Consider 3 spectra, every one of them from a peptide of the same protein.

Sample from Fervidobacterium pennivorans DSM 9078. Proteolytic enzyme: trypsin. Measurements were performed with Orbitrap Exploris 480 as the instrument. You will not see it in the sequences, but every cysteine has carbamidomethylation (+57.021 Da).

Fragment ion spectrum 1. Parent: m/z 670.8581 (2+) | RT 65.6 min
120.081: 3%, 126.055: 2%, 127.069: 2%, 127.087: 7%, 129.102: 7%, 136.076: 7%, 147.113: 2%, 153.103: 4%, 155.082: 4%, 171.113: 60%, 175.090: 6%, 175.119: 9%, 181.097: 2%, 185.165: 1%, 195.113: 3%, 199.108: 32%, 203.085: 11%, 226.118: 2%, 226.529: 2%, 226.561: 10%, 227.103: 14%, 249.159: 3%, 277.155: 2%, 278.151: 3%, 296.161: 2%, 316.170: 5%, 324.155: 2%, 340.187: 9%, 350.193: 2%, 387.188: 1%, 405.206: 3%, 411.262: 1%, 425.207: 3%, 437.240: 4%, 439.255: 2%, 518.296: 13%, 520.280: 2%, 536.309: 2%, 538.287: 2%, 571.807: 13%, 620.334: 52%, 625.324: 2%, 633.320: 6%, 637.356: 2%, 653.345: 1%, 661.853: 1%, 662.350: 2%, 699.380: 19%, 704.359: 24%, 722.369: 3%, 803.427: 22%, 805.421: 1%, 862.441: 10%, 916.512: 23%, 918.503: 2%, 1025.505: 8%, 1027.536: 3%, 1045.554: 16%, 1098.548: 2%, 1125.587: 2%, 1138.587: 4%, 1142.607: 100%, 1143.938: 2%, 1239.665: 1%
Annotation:
| m/z | ion |
|---|---|
| 171.11 | a2 |
| 175.12 | y1 |
| 181.10 | b2-H2O |
| 195.11 | int(PP) |
| 199.11 | b2 |
| 227.10 | int(PE) |
| 278.15 | b3-H2O |
| 296.16 | b3 |
| 324.16 | int(PPE) |
| 340.19 | int(PEL) |
| 405.21 | y3 |
| 425.21 | b4 |
| 437.24 | int(PPEL) |
| 439.26 | int(PELV) |
| 518.30 | y4 |
| 520.28 | b5-H2O |
| 536.31 | int(PPELV) |
| 538.29 | b5 |
| 571.81 | y10++ |
| 620.33 | y11++ |
| 625.32 | int(PELVAD) |
| 633.32 | y5 |
| 637.36 | b6 |
| 661.85 | precursor-H2O++ |
| 662.35 | precursor-NH3++ |
| 704.36 | y6 |
| 803.43 | y7 |
| 916.51 | y8 |
| 1027.54 | y9-H2O |
| 1045.55 | y9 |
| 1125.59 | y10-NH3 |
| 1142.61 | y10 |
| 1239.67 | y11 |
Possible sequences: {"TPPELVADITER": 0.99}
Probable second peptide in the scan: AMLYYPQELGR, charge 2, m/z 670.83; its peaks: b2 203.09, b3 316.17, y6 699.38, y7 862.44, y8 1025.51, y9 1138.59

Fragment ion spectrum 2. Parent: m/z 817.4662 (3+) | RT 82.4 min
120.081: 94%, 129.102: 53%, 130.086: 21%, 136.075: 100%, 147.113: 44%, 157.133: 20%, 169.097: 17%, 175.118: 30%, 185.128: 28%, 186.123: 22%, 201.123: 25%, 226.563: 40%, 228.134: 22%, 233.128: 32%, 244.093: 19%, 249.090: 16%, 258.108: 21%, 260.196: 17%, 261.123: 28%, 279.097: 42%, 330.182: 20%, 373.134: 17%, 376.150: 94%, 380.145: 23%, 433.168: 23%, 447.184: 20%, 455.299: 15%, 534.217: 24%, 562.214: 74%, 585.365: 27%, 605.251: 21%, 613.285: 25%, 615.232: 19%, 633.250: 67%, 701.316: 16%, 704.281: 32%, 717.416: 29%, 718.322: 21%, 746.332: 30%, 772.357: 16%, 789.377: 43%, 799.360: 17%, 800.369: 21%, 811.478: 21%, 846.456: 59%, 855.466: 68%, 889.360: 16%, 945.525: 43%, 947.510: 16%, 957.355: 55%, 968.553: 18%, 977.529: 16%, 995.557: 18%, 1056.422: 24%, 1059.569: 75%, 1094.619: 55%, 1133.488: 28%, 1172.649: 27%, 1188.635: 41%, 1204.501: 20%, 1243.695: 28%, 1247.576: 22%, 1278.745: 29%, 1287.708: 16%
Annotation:
| m/z | ion |
|---|---|
| 129.10 | y1-H2O |
| 130.09 | y1-NH3 |
| 147.11 | y1 |
| 169.10 | b2-NH3 |
| 186.12 | b2 |
| 260.20 | y2 |
| 455.30 | b5 |
| 717.42 | y6 |
| 811.48 | b8 |
| 846.46 | y7 |
| 945.53 | y8 |
| 977.53 | b10-H2O |
| 995.56 | b10 |
| 1059.57 | y9 |
| 1094.62 | b11 |
| 1172.65 | y10 |
| 1243.70 | y11 |
| 1278.75 | b13 |
Possible sequences: {"GKGIVINEPSVIAINVETNEIIK": 0.99}
Probable second peptide in the scan: FTVVGYIPNGALVER, charge 2, m/z 817.95; its peaks: y1 175.12, y8 855.47, y9 968.55, y11 1188.64, y12 1287.71

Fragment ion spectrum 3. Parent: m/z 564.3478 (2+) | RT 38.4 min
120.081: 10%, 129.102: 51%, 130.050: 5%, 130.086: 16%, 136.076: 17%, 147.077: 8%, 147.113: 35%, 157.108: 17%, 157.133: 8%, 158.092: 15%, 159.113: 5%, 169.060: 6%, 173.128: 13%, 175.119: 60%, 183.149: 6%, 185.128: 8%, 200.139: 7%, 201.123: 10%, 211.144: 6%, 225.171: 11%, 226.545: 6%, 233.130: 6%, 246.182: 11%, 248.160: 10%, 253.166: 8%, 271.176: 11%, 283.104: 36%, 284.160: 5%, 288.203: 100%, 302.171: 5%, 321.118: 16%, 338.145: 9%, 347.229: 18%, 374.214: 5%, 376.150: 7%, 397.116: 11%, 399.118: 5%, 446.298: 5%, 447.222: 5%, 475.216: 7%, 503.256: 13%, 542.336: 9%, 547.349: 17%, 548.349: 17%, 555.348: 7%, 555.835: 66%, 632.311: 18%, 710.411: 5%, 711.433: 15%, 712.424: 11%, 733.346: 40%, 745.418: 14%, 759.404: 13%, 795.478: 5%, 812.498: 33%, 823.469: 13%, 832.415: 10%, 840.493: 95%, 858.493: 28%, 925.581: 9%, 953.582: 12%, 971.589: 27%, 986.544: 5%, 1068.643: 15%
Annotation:
| m/z | ion |
|---|---|
| 157.11 | y1-H2O |
| 158.09 | y1-NH3 |
| 175.12 | y1 |
| 253.17 | b2-NH3 |
| 271.18 | y2-NH3 |
| 288.20 | y2 |
| 555.35 | precursor-H2O++ |
| 555.84 | precursor-NH3++ |
| 745.42 | y7 |
| 812.50 | a8 |
| 823.47 | b8-NH3 |
| 840.49 | b8 |
| 858.49 | y8 |
| 925.58 | a9 |
| 953.58 | b9 |
| 971.59 | y9 |
Possible sequences: {"RLILTGGEIR": 0.99}
Probable second peptide in the scan: IAAKPYDVVTEEQAR, charge 3, m/z 563.96; its peaks: b2 185.13, y3 374.21, y4 503.26, y6 733.35, b7 759.40, y7 832.42

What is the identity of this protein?
Cell shape-determining protein MreB (mreB, H9U9P1).

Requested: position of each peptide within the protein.
GKGIVINEPSVIAINVETNEIIK (22-44), RLILTGGEIR (239-248), TPPELVADITER (269-280).

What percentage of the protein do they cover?
They cover 45 of 337 residues (13%).